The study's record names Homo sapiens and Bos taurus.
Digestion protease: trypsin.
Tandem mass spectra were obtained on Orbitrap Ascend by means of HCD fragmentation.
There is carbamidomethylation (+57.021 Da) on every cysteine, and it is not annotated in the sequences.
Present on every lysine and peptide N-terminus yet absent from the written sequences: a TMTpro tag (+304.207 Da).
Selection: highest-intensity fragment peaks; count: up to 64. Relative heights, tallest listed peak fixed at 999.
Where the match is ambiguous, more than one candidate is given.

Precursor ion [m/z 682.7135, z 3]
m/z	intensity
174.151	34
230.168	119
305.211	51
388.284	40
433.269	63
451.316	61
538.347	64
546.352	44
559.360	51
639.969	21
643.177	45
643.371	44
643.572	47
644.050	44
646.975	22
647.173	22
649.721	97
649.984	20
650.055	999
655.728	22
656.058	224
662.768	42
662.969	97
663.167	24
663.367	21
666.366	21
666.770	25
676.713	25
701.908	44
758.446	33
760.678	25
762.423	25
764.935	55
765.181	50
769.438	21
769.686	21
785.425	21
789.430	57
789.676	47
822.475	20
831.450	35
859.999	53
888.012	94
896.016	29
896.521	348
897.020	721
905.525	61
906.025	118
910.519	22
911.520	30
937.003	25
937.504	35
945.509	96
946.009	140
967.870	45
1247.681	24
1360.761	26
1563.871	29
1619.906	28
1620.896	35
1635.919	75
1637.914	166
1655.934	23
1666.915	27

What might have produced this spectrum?
- QLSES(+79.97)FKSK (prob. 90%)
- QLS(+79.97)ESFKSK (prob. 5%)
Same sequence; the site is what is uncertain.

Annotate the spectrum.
[(451.316, "y1"), (538.347, "y2"), (559.360, "y4^2+"), (433.269, "b1"), (546.352, "b2"), (762.423, "b4"), (701.908, "y7-H3PO4^2+"), (758.446, "y8-H3PO4^2+"), (831.450, "b5-H3PO4"), (650.055, "parent-H3PO4^3+"), (676.713, "parent-H2O^3+"), (305.211, "whole tag")]

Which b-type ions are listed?
b1, b2 and b4.

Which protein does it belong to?
FACT complex subunit SSRP1 (SSRP1, Q08945, Homo sapiens), residues 655 to 663 (other genes whose proteins hold it: 1).

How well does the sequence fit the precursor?
Since the calculated m/z is 682.7199, the error works out to -9.4 ppm.

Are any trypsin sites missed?
1: after K7.